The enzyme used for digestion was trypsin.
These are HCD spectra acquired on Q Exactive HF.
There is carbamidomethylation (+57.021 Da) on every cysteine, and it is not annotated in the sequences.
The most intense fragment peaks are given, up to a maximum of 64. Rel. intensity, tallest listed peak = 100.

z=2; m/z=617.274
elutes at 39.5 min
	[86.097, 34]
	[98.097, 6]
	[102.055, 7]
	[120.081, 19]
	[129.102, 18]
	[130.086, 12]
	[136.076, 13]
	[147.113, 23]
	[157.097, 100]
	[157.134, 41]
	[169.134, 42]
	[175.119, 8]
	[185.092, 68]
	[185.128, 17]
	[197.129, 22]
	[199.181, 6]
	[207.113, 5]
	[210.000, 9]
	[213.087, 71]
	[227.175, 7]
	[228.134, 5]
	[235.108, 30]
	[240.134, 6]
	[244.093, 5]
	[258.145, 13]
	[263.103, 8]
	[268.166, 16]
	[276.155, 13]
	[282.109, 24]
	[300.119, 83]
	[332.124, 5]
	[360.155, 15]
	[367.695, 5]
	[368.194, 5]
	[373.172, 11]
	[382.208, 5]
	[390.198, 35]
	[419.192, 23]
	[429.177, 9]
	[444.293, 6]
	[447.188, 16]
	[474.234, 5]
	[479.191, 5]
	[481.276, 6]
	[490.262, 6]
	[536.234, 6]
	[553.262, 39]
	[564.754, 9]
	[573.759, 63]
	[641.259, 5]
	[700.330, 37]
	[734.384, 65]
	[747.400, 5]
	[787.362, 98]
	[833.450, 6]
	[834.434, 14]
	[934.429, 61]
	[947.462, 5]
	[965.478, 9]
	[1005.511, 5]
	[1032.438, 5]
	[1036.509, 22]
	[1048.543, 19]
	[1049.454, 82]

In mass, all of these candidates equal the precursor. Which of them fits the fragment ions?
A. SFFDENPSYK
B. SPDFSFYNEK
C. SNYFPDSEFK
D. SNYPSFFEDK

The peptide is SPDFSFYNEK (B). A count of matched b and y ions gives 3 for A, 12 for B, 2 for C and 2 for D.

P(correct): 0.99
Peak identities: 147.113: y1; 276.155: y2; 390.198: y3; 553.262: y4; 700.330: y5; 787.362: y6; 934.429: y7; 1049.454: y8; 573.759: y9²⁺; 185.092: b2; 300.119: b3; 447.188: b4; 129.102: y1-H2O; 130.086: y1-NH3; 258.145: y2-H2O; 373.172: y3-NH3; 536.234: y4-NH3; 1032.438: y8-NH3; 564.754: y9-H2O²⁺; 282.109: b3-H2O; 429.177: b4-H2O; 157.097: a2; 419.192: a4; 207.113: internal-FS-CO; 213.087: internal-PD; 235.108: internal-FS; 244.093: internal-NE; 263.103: internal-DF; 360.155: internal-PDF; 102.055: immonium E; 120.081: immonium F; 136.076: immonium Y